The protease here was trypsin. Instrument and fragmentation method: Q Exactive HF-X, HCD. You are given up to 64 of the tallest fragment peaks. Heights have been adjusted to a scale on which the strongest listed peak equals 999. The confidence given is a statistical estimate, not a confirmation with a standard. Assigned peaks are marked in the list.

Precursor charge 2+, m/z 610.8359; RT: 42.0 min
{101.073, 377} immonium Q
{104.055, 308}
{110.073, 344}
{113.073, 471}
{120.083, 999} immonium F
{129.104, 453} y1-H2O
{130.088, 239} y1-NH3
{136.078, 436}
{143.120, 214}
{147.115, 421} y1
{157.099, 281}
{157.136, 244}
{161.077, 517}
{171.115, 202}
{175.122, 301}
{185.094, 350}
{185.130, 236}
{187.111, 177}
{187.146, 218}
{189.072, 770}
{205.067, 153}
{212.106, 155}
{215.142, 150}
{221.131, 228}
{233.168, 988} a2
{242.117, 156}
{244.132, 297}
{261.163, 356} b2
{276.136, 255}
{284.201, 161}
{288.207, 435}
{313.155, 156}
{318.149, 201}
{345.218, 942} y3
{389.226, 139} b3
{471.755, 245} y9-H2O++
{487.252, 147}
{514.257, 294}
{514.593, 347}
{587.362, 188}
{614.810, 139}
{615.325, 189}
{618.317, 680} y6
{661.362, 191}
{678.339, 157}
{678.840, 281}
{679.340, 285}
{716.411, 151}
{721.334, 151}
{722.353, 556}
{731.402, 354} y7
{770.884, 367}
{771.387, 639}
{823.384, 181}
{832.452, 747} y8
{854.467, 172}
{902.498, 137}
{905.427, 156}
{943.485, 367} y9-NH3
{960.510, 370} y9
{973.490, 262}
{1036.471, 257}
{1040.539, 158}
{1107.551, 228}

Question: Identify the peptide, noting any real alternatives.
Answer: IFQTLGTDPTK
P(correct): 99%

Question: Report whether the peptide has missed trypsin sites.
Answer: The peptide contains none.